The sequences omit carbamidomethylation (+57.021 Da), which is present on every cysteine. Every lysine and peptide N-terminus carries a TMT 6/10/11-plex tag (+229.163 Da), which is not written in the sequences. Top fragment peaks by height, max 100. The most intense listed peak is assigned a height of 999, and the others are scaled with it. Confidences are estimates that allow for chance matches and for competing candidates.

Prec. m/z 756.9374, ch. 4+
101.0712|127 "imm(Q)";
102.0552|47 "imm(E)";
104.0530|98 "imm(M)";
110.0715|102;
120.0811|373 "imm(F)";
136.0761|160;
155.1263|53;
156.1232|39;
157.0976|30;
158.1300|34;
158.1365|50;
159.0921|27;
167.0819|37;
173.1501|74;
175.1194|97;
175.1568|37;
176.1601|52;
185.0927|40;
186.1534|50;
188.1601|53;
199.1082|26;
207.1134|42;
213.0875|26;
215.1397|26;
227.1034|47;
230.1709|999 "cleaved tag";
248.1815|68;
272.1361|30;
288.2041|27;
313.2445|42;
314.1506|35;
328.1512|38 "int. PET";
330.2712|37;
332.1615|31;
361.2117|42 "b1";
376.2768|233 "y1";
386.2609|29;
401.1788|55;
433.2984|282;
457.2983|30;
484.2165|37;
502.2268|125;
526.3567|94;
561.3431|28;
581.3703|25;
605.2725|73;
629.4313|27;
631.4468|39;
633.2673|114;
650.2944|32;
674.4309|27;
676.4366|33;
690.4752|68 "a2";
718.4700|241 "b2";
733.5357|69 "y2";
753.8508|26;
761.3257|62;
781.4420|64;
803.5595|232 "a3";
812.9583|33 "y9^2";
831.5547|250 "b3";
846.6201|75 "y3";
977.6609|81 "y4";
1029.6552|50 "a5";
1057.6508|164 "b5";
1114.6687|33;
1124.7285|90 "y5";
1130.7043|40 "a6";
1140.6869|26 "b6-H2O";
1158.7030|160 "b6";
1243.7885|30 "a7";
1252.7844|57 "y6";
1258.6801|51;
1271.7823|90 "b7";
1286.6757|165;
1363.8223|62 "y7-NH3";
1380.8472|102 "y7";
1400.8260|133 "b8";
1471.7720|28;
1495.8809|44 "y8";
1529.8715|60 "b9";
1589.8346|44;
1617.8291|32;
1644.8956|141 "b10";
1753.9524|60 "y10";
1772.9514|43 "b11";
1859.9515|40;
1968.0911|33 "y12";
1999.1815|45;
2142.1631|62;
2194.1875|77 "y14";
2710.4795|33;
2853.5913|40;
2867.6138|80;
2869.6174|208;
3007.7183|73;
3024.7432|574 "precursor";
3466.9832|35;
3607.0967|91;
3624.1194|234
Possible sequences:
1. MKIPETLEEDQQFMLKK (0.99)
Formula: C125[13C]16H234N26[15N]4O37S2 | Monoisotopic mass: 3023.7211 Da | Precursor mass error: -0.2 ppm | Cleavages seen: 15 of 16

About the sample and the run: Sample from Homo sapiens. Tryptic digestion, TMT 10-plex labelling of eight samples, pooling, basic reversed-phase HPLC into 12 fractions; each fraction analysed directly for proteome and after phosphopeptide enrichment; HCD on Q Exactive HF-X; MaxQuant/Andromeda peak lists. The sample: strain: iPSC line with NKX2-1 GFP and SFTPC tdTomato reporters; material: iPSC-derived alveolar epithelial type 2 cells; genotype: doxycycline-inducible KRAS G12D in AAVS1; extract: whole proteome; tmt mix: doxycycline vs vehicle. Proteolysis was carried out with trypsin. The experiment used Q Exactive HF-X as its mass spectrometer. Fragment peaks have been charge-reduced to 1+ wherever their charge could be determined.